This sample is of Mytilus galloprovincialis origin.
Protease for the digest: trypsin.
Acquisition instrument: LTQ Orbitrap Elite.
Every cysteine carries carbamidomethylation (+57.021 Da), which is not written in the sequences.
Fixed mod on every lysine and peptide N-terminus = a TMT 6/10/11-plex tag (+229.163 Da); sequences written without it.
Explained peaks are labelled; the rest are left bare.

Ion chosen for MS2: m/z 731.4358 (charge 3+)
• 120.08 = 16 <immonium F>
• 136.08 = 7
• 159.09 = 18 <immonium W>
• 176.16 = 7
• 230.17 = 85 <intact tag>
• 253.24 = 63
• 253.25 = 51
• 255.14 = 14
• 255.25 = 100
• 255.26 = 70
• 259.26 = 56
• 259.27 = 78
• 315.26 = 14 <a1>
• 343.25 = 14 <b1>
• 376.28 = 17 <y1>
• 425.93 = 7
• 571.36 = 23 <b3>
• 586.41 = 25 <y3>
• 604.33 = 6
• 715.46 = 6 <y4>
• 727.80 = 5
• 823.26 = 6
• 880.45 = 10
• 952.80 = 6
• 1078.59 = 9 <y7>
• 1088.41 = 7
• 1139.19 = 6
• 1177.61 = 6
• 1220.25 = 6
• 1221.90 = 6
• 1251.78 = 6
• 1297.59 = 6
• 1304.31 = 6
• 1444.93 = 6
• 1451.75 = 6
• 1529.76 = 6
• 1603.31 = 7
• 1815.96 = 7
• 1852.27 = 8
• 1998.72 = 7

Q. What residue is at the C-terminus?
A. Lysine (K).

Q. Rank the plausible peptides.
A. ILDKWFESEPLK
Conf.: 0.99
Lower-ranked matches: nothing close